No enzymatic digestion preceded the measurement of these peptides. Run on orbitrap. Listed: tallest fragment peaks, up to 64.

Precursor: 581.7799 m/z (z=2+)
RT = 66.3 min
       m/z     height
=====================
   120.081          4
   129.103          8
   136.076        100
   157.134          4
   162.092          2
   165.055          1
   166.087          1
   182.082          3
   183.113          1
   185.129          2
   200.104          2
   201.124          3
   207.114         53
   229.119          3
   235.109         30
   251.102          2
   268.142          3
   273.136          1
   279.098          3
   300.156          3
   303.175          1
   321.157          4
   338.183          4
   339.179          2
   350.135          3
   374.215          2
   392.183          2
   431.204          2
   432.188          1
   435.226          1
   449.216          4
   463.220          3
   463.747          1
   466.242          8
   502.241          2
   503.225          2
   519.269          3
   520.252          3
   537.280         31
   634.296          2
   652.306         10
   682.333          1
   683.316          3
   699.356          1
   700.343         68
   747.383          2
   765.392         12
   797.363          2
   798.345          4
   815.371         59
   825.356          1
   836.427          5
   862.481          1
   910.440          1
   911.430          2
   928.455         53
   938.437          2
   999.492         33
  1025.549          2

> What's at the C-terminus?
Y, tyrosine.

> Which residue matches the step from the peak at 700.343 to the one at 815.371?
Difference 115.028, in line with aspartate (D) (residue mass 115.027).

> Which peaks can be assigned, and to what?
182.08: y1 +Y, 338.18: y2 +R, 466.24: y3 +Q, 537.28: y4 +A, 700.34: y5 +Y, 815.37: y6 +D, 928.46: y7 +L, 999.49: y8 +A, 235.11: b2 +YA, 463.22: b4 +LD, 321.16: y2-NH3, 449.22: y3-NH3, 519.27: y4-H2O, 520.25: y4-NH3, 683.32: y5-NH3, 797.36: y6-H2O, 798.35: y6-NH3, 910.44: y7-H2O, 911.43: y7-NH3, 207.11: a2, 435.23: a4, 157.13: internal AL-CO, 185.13: internal AL, 200.10: internal AQ, 201.12: internal LD-CO, 229.12: internal LD, 251.10: internal DY-CO, 279.10: internal DY, 300.16: internal ALD, 350.14: internal DYA, 392.18: internal LDY, 136.08: immonium Y

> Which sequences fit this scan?
  YALDYAQRY (confidence 99%)

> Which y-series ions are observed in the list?
y1, y2, y3, y4, y5, y6, y7 and y8.

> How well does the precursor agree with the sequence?
The calculated m/z is 581.7800, so the error is -0.2 ppm.

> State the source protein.
Collagen alpha-3(VI) chain (COL6A3, P12111), residues 918 to 926.